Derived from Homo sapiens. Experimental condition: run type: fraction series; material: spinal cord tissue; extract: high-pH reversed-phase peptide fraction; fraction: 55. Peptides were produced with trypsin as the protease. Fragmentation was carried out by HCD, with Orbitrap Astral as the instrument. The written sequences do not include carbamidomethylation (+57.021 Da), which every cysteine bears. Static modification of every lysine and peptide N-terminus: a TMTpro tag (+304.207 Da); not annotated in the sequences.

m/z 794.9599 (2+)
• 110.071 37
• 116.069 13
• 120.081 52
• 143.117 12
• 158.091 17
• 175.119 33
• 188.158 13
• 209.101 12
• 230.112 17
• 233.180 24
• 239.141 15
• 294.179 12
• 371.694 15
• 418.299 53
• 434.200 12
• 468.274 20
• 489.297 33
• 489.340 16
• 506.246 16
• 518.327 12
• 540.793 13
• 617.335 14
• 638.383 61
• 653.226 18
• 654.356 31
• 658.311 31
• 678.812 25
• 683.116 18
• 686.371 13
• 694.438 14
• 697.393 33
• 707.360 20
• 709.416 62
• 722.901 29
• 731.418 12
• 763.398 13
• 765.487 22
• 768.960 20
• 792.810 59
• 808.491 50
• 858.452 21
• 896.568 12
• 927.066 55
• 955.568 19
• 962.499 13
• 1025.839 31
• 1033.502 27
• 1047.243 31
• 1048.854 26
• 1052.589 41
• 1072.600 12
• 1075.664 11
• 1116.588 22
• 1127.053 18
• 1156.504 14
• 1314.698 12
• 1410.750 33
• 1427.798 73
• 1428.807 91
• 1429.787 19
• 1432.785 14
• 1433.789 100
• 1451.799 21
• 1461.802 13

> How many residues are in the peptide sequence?
It contains 11 residues.

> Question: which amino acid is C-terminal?
Arginine (R).

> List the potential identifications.
#1 YGLAVFQAFLR (confident)

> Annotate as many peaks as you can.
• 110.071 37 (unknown)
• 116.069 13 (unknown)
• 120.081 52 (imm. F)
• 143.117 12 (unknown)
• 158.091 17 (y1-NH3)
• 175.119 33 (y1)
• 188.158 13 (unknown)
• 209.101 12 (unknown)
• 230.112 17 (unknown)
• 233.180 24 (unknown)
• 239.141 15 (unknown)
• 294.179 12 (unknown)
• 371.694 15 (unknown)
• 418.299 53 (unknown)
• 434.200 12 (unknown)
• 468.274 20 (b1)
• 489.297 33 (unknown)
• 489.340 16 (unknown)
• 506.246 16 (unknown)
• 518.327 12 (unknown)
• 540.793 13 (unknown)
• 617.335 14 (y5-NH3)
• 638.383 61 (b3)
• 653.226 18 (unknown)
• 654.356 31 (unknown)
• 658.311 31 (unknown)
• 678.812 25 (unknown)
• 683.116 18 (unknown)
• 686.371 13 (unknown)
• 694.438 14 (unknown)
• 697.393 33 (unknown)
• 707.360 20 (unknown)
• 709.416 62 (b4)
• 722.901 29 (unknown)
• 731.418 12 (unknown)
• 763.398 13 (unknown)
• 765.487 22 (unknown)
• 768.960 20 (unknown)
• 792.810 59 (unknown)
• 808.491 50 (b5)
• 858.452 21 (unknown)
• 896.568 12 (unknown)
• 927.066 55 (unknown)
• 955.568 19 (b6)
• 962.499 13 (unknown)
• 1025.839 31 (unknown)
• 1033.502 27 (unknown)
• 1047.243 31 (unknown)
• 1048.854 26 (unknown)
• 1052.589 41 (unknown)
• 1072.600 12 (unknown)
• 1075.664 11 (unknown)
• 1116.588 22 (unknown)
• 1127.053 18 (unknown)
• 1156.504 14 (unknown)
• 1314.698 12 (unknown)
• 1410.750 33 (unknown)
• 1427.798 73 (unknown)
• 1428.807 91 (unknown)
• 1429.787 19 (unknown)
• 1432.785 14 (unknown)
• 1433.789 100 (unknown)
• 1451.799 21 (unknown)
• 1461.802 13 (unknown)

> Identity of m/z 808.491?
Ion: b5. m/z: 808.491. Corresponds to the first 5 residues (YGLAV), charge 1+.

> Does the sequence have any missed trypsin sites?
No missed cleavages.

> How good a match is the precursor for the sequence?
Computed m/z 794.9622, giving -2.9 ppm error.